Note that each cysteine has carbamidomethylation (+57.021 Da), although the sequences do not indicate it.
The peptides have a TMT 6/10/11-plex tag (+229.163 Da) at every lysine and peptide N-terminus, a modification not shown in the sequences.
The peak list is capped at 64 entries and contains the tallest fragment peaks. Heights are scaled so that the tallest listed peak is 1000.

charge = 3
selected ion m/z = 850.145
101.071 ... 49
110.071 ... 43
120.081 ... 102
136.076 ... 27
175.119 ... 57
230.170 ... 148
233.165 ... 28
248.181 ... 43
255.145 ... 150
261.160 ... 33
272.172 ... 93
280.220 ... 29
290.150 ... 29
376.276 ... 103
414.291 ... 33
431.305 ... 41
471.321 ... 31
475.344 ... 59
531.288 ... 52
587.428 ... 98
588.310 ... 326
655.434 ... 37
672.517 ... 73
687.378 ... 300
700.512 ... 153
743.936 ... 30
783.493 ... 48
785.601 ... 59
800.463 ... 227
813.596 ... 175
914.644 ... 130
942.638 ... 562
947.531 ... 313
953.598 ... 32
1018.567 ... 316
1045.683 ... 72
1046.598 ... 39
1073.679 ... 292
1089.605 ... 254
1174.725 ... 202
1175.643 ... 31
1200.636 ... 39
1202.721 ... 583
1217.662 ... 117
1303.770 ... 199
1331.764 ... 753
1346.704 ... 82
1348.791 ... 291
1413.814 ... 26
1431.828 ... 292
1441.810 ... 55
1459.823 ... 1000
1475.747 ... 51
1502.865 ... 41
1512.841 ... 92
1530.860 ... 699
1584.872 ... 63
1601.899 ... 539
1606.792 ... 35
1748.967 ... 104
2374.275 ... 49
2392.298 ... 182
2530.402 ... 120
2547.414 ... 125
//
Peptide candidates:
1. KLLEMEEQAAFLVGSATPR 99%
Formula: C108[13C]8H192N26[15N]2O33S; Calculated monoisotopic mass: 2547.4136 Da; Share of listed intensity explained: 86%; Organism: Homo sapiens; Order not shown by the fragments: S15-T17
Annotated peaks: [(101.07, "immonium Q"), (120.08, "immonium F"), (175.12, "y1"), (230.17, "intact tag"), (233.17, "FL-CO internal"), (255.15, "y2-NH3"), (261.16, "FL internal"), (272.17, "y2"), (290.15, "AAF internal"), (531.29, "y5"), (587.43, "b1"), (588.31, "y6"), (672.52, "a2"), (687.38, "y7"), (700.51, "b2"), (785.60, "a3"), (800.46, "y8"), (813.60, "b3"), (914.64, "a4"), (942.64, "b4"), (947.53, "y9"), (1018.57, "y10"), (1045.68, "a5"), (1073.68, "b5"), (1089.61, "y11"), (1174.73, "a6"), (1200.64, "y12-NH3"), (1202.72, "b6"), (1217.66, "y12"), (1303.77, "a7"), (1331.76, "b7"), (1346.70, "y13"), (1431.83, "a8"), (1441.81, "b8-H2O"), (1459.82, "b8"), (1475.75, "y14"), (1502.87, "a9"), (1512.84, "b9-H2O"), (1530.86, "b9"), (1584.87, "b10-NH3"), (1601.90, "b10"), (1606.79, "y15"), (1748.97, "b11")]

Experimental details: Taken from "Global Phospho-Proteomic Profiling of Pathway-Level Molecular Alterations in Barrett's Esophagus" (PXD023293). The sample analysed here came from Homo sapiens. Sample details: material: esophageal biopsy; multiplexed: Barrett's esophagus, paired adjacent normal and non-Barrett's control biopsies. Protease: trypsin. Spectra from Q Exactive HF-X. Fragment m/z values are singly charged equivalents where a charge could be assigned, and as recorded otherwise.